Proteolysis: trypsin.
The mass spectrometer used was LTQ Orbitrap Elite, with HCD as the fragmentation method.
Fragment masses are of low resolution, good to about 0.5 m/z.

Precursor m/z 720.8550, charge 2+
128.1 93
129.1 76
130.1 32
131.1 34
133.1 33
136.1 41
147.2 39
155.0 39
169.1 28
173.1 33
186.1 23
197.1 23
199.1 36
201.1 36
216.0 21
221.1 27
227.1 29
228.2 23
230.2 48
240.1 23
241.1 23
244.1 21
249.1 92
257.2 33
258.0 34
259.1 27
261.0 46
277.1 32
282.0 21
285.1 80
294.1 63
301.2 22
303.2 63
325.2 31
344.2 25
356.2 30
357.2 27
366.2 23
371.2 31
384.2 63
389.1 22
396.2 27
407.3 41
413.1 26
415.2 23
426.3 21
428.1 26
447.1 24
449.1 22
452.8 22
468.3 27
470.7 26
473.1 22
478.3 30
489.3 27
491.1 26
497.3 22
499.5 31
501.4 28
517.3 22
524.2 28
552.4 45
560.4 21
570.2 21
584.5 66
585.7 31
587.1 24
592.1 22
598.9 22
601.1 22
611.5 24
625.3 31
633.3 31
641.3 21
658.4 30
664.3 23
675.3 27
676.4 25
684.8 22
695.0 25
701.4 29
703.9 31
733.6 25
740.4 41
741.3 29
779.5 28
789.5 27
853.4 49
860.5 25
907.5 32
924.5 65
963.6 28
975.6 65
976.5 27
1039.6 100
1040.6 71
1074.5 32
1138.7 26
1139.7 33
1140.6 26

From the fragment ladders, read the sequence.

The precursor's neutral mass is 1439.695 Da, given m/z 720.8550 and charge 2+.

y fragments, read from the C-terminus, starting with one water and one proton (19.018):
y1 147.2: +128.2 = K/Q
y2 294.1: +146.9 = maybe F, or M(+15.99)
y3 407.3: +113.2 = L/I
y4 478.3: +71.0 = A
y5 625.3: +147.0 = F
y6 740.4: +115.1 = D
y7 853.4: +113.0 = L/I
y8 924.5: +71.1 = A
y9 1039.6: +115.1 = D
y10 1138.7: +99.1 = V
The gap from the last y ion to the whole peptide (MH+) is 302.0, which corresponds to a stretch of undetermined residues

For the b series, read from the N-terminus and start from a proton (1.007):
b? 303.2: +302.2 = a stretch of undetermined residues
b? 517.3: +214.1 = a mass that would fit D + V, or L/I + T
b? 701.4: +184.1 = a mass that would fit A + L/I, or P + S
b? 963.6: +262.2 = a mass that would fit D + F, or D + M(+15.99), or M + M, or V + Y

The steps fix <gap 302.2>VDALDFAL<gap 146.9>(K/Q), where a mass stands for residues that they leave open. Each L may be isoleucine.

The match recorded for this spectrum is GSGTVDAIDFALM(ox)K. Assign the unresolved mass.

GSGT weighs 302.123, for the gap of 302.2.
M(ox) weighs 147.035, for the gap of 146.9.
Peptide mass: 1439.697 Da (calculated).

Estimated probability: 99%
Peak annotations: [(147.2, "y1+"), (294.1, "y2+"), (303.2, "b4+"), (384.2, "b5-H2O+"), (407.3, "y3+"), (478.3, "y4+"), (489.3, "a6+"), (517.3, "b6+"), (570.2, "b7-H2O+ or y10++"), (625.3, "y5+"), (701.4, "b8+"), (740.4, "y6+"), (853.4, "y7+"), (924.5, "y8+"), (963.6, "b10+"), (1039.6, "y9+"), (1040.6, "y9+ 13C"), (1138.7, "y10+")]